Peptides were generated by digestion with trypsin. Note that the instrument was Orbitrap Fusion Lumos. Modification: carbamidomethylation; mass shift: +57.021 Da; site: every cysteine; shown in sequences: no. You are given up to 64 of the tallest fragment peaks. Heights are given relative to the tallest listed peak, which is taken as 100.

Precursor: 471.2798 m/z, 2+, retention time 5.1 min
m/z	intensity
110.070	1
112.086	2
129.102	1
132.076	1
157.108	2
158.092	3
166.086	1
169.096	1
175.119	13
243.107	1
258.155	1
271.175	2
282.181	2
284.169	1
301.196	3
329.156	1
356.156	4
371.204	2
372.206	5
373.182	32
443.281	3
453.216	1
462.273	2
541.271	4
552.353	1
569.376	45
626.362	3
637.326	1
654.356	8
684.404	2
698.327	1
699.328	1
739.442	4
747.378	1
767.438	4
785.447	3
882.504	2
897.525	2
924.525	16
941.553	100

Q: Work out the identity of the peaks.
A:
mz,ion
175.119,y1
569.376,y5
684.404,y6
785.447,y7
258.155,b2
373.182,b3
541.271,b5
654.356,b6
767.438,b7
157.108,y1-H2O
158.092,y1-NH3
271.175,y2-NH3
552.353,y5-NH3
356.156,b3-NH3
637.326,b6-NH3
626.362,a6
739.442,a7
462.273,precursor-H2O^2
941.553,precursor
169.096,PA internal
282.181,PAL internal
112.086,R-NH3 immonium

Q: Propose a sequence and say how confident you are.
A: RTDPALLR [secure, 99%]

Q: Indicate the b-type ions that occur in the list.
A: b2, b3, b5, b6 and b7.

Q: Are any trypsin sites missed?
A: No cut occurred after R1, so the count is 1.